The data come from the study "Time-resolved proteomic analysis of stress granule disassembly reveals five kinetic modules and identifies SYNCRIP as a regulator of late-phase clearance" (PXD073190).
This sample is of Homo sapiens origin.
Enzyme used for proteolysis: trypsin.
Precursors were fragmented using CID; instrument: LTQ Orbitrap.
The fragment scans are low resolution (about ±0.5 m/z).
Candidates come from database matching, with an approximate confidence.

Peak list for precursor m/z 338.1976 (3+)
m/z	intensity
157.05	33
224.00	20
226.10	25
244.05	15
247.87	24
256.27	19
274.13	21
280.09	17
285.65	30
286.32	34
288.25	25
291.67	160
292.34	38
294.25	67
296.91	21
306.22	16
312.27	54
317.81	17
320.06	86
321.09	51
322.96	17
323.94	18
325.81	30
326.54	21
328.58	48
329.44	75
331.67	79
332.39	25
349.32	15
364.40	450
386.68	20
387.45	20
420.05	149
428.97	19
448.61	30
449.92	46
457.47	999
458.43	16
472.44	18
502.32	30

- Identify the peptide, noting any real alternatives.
  VGEPKDVIR (confidence 99%)

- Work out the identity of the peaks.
  y2 at 288.25, y6^2 at 364.40, b8^2 or y7-H2O^2 at 420.05, y8^2 at 457.47, y4 at 502.32

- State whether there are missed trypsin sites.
  1, on the C-terminal side of K5.

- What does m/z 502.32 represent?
  Peak m/z 502.32 -> y4: the last 4 residues (DVIR), charge 1+.

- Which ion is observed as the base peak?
  The peak at m/z 457.47 belongs to y8^2, i.e. the last 8 residues (GEPKDVIR), charge 2+.